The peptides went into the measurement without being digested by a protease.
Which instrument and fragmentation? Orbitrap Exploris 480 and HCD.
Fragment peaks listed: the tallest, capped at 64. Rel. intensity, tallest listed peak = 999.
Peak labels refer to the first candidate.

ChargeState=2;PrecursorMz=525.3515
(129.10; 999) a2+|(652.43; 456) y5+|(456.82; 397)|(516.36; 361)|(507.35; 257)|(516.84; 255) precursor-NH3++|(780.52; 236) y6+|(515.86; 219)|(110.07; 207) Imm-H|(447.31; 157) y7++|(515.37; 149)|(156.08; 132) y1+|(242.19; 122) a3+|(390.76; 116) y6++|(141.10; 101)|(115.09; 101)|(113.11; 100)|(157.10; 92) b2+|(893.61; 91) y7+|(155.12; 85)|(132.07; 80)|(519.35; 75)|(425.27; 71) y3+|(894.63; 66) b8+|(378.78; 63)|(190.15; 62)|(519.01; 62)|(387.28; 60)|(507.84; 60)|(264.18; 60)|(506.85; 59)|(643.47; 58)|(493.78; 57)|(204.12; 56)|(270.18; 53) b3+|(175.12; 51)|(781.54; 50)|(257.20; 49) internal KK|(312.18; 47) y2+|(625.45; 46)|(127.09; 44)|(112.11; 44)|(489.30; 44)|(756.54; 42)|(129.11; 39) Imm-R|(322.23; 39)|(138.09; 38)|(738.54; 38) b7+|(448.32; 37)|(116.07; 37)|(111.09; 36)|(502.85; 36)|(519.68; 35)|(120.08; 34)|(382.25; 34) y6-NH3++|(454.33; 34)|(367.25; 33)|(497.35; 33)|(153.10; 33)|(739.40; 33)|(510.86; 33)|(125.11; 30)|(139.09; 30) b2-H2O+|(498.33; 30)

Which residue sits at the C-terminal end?
H = histidine.

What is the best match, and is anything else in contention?
- GVLKKVIRH	0.99

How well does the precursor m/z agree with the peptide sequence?
Calculated m/z: 525.3507; error: +1.4 ppm.

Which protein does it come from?
Tenascin (TNC, P24821), residues 23 to 31.

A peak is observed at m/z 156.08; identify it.
m/z: 156.08 | Ion: y1+ | Description: the last residue (H), charge 1+